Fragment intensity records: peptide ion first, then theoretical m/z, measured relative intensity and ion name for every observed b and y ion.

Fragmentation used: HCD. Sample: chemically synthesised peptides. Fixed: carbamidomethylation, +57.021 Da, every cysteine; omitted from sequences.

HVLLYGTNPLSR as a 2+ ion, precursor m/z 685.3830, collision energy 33
175.119	6	y1+
237.135	48	b2+
262.151	1	y2+
342.197	1	b6++
350.219	14	b3+
463.303	8	b4+
472.288	5	y4+
586.331	2	y5+
626.366	2	b5+
687.378	4	y6+
744.400	20	y7+
898.478	1	b8+
907.463	34	y8+
1020.547	31	y9+
1133.631	100	y10+
1232.700	17	y11+

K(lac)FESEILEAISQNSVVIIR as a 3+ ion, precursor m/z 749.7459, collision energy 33
175.119	45	y1+
288.203	17	y2+
348.192	13	b2+
401.287	24	y3+
460.242	15	b7++
477.234	14	b3+
500.355	24	y4+
524.763	9	b8++
599.424	14	y5+
686.456	24	y6+
693.309	17	b5+
800.499	54	y7+
806.393	51	b6+
919.477	18	b7+
928.557	26	y8+
1015.589	100	y9+
1048.520	8	b8+
1119.557	14	b9+
1128.674	18	y10+
1199.711	12	y11+
1232.641	3	b10+
1328.753	6	y12+

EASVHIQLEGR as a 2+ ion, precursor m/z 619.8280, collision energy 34
175.119	27	y1+
201.087	11	b2+
232.140	36	y2+
288.119	18	b3+
361.183	8	y3+
387.187	2	b4+
426.738	80	y7++
474.267	21	y4+
476.272	13	y8++
519.788	18	y9++
524.246	25	b5+
555.307	22	y10++
602.326	80	y5+
637.330	12	b6+
715.410	99	y6+
765.389	4	b7+
852.469	100	y7+
878.473	2	b8+
951.537	10	y8+
1007.516	3	b9+
1038.569	16	y9+
1109.606	3	y10+